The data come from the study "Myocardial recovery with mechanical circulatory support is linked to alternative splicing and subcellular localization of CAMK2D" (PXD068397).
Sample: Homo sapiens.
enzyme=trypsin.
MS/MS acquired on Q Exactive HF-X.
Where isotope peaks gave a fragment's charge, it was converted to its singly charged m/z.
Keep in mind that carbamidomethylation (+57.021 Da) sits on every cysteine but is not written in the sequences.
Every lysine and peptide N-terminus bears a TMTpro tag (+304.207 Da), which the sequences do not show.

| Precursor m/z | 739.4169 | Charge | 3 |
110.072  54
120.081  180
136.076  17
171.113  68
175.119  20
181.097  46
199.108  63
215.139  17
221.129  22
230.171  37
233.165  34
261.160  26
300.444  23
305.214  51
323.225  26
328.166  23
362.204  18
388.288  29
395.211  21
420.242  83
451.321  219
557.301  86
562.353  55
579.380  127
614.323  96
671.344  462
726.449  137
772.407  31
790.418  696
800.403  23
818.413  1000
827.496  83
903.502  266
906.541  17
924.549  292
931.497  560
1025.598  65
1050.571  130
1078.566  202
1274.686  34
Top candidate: DHGGFLFITPTFQK
Confidence: secure
Modified residues: only the fixed ones
Molecular formula: C93[13C]14H160N20[15N]4O26
Peak assignments:
110.072  54 "Imm-H"
120.081  180 "Imm-F"
136.076  17 "n/a"
171.113  68 "int(TP-CO)"
175.119  20 "n/a"
181.097  46 "int(TP-H2O)"
199.108  63 "int(TP)"
215.139  17 "int(IT)"
221.129  22 "n/a"
230.171  37 "n/a"
233.165  34 "int(FL-CO)"
261.160  26 "int(FL)"
300.444  23 "n/a"
305.214  51 "tag ion"
323.225  26 "n/a"
328.166  23 "n/a"
362.204  18 "n/a"
388.288  29 "n/a"
395.211  21 "n/a"
420.242  83 "b1"
451.321  219 "y1"
557.301  86 "b2"
562.353  55 "y2-NH3"
579.380  127 "y2"
614.323  96 "b3"
671.344  462 "b4"
726.449  137 "y3"
772.407  31 "n/a"
790.418  696 "a5"
800.403  23 "b5-H2O"
818.413  1000 "b5"
827.496  83 "y4"
903.502  266 "a6"
906.541  17 "y5-H2O"
924.549  292 "y5"
931.497  560 "b6"
1025.598  65 "y6"
1050.571  130 "a7"
1078.566  202 "b7"
1274.686  34 "b9-H2O"